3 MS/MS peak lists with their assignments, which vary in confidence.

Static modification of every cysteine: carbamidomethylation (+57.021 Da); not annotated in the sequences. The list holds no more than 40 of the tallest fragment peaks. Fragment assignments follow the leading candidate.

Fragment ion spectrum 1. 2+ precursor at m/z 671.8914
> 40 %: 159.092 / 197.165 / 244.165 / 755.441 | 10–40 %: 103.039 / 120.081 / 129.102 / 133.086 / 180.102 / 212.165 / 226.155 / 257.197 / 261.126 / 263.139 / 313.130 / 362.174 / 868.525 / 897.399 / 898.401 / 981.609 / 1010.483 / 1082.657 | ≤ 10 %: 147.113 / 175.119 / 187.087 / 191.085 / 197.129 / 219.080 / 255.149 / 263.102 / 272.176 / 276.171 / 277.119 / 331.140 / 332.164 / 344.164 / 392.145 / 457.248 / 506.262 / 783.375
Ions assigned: 175.119 y1 +R, 755.441 y6, 868.525 y7 +L, 981.609 y8 +L, 1082.657 y9 +T, 261.126 b2 +LM(ox), 362.174 b3 +T, 197.129 b2-CH4SO, 344.164 b3-H2O, 457.248 b4-H2O
What it could be:
  LM(ox)TLLPQLLER - firm, 99%
PTMs: oxidation on M2
Elemental formula: C60H107N15O17S
Calculated mass: 1341.7690 Da
Precursor mass error: -0.6 ppm
Explained intensity: 25%
Backbone bonds with an ion: 5 of 10
Order taken from the database: L1-M2, P6-E10

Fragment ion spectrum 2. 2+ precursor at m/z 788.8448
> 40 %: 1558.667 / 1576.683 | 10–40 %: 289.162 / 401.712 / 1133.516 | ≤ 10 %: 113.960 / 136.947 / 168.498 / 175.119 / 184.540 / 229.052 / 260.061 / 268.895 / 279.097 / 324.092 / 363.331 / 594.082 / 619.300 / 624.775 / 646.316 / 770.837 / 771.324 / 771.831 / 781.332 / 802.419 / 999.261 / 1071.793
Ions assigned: 175.119 y1 +R, 289.162 y3 +GG, 646.316 y6 +EVE, 802.419 y7 +R, 401.712 y7^2+, 1133.516 y10 +ESD, 624.775 y11^2+ +D, 1576.683 precursor
What it could be:
  QAEDESDREVEGGR - good, 90%
PTMs: none
Elemental formula: C60H97N21O29
Calculated mass: 1575.6761 Da
Precursor mass error: -0.7 ppm
Explained intensity: 52%
Backbone bonds with an ion: 6 of 13
Order taken from the database: Q1-E3, E5-D7, E9-E11

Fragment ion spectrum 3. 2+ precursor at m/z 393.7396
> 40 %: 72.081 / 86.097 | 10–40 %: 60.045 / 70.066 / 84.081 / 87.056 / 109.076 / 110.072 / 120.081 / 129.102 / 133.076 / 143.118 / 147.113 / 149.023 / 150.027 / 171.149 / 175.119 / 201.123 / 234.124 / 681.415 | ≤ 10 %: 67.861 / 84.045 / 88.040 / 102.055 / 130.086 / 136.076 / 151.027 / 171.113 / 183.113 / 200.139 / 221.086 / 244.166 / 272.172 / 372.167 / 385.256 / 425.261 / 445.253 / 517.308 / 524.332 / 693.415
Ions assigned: no assignments
What it could be: unknown

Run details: The proteins were cleaved with trypsin. Tandem mass spectra were obtained on Q Exactive. Charge deconvolution was applied to those fragments whose charge was readable.